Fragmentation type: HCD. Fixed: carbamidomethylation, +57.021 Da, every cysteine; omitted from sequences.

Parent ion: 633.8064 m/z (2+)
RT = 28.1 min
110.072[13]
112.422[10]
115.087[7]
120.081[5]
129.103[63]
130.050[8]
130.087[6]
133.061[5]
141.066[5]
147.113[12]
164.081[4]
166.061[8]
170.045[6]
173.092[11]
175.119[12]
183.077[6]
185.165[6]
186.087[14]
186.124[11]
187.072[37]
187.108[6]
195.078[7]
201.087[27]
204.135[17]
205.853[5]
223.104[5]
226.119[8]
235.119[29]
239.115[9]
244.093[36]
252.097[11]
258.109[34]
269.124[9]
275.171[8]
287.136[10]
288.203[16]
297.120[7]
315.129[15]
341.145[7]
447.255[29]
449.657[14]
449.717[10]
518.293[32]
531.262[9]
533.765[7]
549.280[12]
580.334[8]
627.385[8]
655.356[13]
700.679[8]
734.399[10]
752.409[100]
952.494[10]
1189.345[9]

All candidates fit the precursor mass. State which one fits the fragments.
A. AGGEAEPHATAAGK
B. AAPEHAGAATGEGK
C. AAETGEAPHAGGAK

Answer: A
Matched b and y ions: 10 for A, 3 for B and 2 for C.

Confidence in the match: 0.99
Peaks accounted for:
110.072,Imm-H
129.103,y1-H2O
130.087,y1-NH3
147.113,y1
186.087,b3
186.124,y2-H2O
187.108,y2-NH3
204.135,y2
244.093,internal GGE
258.109,internal GEA
275.171,y3
287.136,a4
297.120,b4-H2O
315.129,b4
447.255,y5
518.293,y6
549.280,internal PHATAA
655.356,y7
734.399,y8-H2O
752.409,y8
952.494,y10